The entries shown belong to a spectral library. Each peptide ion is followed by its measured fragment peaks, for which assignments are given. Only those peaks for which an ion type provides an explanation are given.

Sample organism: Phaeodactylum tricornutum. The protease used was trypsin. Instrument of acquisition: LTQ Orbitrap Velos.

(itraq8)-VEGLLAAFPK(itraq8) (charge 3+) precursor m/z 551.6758
    185.128 3 int. LA
    256.166 1 int. LAA
    274.687 54 y2++
    305.210 5 cleaved tag
    348.221 5 y3++
    404.279 10 b1
    451.315 28 y1
    533.321 7 b2
    548.367 100 y2
    590.342 31 b3
    675.431 9 a4
    685.418 2 b4-H2O
    695.435 10 y3
    703.426 72 b4
    766.474 6 y4
    816.509 35 b5
    837.510 4 y5
    859.546 1 a6
    887.546 34 b6
    930.583 2 a7
    958.583 30 b7
    1105.659 2 b8
Match probability: 0.99

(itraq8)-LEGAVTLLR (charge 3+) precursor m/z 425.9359
    102.055 20 immonium E
    158.092 5 y1-NH3
    173.128 3 int. VT-CO
    175.119 26 y1
    183.114 3 int. VT-H2O
    187.072 3 int. EG
    187.144 6 int. TL-CO
    201.124 7 int. VT
    215.139 7 int. TL
    228.134 4 int. GAV
    251.672 3 y4++
    271.177 11 y2-NH3
    288.203 19 y2
    305.210 23 cleaved tag
    329.182 4 int. GAVT
    384.259 3 y3-NH3
    390.301 11 a1
    401.287 26 y3
    418.294 96 b1
    502.335 100 y4
    547.336 15 b2
    601.403 42 y5
    604.358 48 b3
    647.400 13 a4
    657.386 3 b4-H2O
    672.440 9 y6
    675.395 39 b4
    711.452 4 y7-H2O
    729.461 38 y7
    840.493 7 y8-H2O
    857.499 3 b6-H2O
    858.503 15 y8
Match probability: 0.99

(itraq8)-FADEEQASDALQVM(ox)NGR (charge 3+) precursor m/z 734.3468
    101.071 40 immonium Q
    102.055 55 immonium E
    175.119 20 y1
    232.140 21 y2
    240.098 16 int. EQ-H2O
    245.077 14 int. DE
    258.107 14 int. EQ
    259.093 13 int. EE
    274.103 25 int. ASD
    305.209 35 cleaved tag
    346.183 17 y3
    429.220 17 y4-CH4SO
    452.278 60 b1
    493.217 39 y4
    523.315 46 b2
    528.288 29 y5-CH4SO
    592.286 59 y5
    638.342 83 b3
    656.347 49 y6-CH4SO
    703.316 12 y6-NH3
    720.345 67 y6
    767.384 100 b4
    769.433 29 y7-CH4SO
    833.428 32 y7
    840.469 21 y8-CH4SO
    896.427 93 b5
    904.465 23 y8
    955.496 19 y9-CH4SO
    1019.491 21 y9
    1024.484 55 b6
    1042.525 29 y10-CH4SO
    1095.521 18 b7
    1106.526 30 y10
    1113.566 20 y11-CH4SO
    1177.571 11 y11
    1297.576 20 b9
    1368.614 18 b10
Match probability: 0.99